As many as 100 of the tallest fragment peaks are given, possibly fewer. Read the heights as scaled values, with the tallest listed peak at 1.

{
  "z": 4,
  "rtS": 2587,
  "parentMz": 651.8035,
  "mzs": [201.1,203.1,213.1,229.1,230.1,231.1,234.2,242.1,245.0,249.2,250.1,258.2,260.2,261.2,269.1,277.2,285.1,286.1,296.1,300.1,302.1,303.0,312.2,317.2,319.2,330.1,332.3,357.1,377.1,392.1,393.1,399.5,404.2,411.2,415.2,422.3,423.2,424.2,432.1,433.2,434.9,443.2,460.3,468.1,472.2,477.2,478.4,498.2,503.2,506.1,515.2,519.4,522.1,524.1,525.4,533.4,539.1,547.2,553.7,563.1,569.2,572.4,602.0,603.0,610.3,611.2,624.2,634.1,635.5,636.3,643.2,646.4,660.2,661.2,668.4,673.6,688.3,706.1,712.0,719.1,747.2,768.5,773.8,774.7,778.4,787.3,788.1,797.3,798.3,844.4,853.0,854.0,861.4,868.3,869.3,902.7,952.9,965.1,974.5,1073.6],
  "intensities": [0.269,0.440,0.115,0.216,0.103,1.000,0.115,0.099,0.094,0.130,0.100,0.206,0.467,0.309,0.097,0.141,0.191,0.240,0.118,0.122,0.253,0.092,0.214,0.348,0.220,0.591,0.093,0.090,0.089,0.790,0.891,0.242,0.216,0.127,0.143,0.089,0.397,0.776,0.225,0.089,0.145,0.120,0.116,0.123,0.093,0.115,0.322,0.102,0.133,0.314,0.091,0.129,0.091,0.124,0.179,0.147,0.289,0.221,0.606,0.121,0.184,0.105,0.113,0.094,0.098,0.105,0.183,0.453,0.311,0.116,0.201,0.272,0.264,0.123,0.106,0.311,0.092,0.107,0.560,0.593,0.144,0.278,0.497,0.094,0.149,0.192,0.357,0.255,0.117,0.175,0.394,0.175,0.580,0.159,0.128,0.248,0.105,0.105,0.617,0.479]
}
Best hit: DGLWDLTVMHTNDTHAHLDDAAR
Probability correct: 99%
Monoisotopic mass: 2603.1823 Da
Share of listed intensity explained: 26%
Source protein: Trifunctional nucleotide phosphoesterase protein YfkN (yfkN, O34313)
Position in protein: 664-686
Observed mass: 2603.185 Da
Labelled peaks:
mz,ion
258.2,a3
286.1,b3
317.2,y3
432.1,y4
433.2,y4 isotope
472.2,b4
547.2,y5
553.7,y10 2+
569.2,b5-H2O or y15 3+
635.5,b11 2+
668.4,y12 2+
673.6,y18 3+
712.0,y19 3+
719.1,y13 2+
773.8,y20 3+
787.3,y14 2+ or b21 3+
797.3,y7
798.3,y7 isotope
853.0,y15 2+
868.3,y8
902.7,y16 2+
952.9,y17 2+

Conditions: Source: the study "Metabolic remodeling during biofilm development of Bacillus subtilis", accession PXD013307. Species sampled: Bacillus subtilis subsp. subtilis NCIB 3610 = ATCC 6051 = DSM 10. Recorded for this sample: strain: NCIB 3610; material: pellicle biofilm cells; time: 28 h. Digestion protease: trypsin. Note that fragmentation was by HCD. MS2 resolution: low (0.5 m/z tolerance).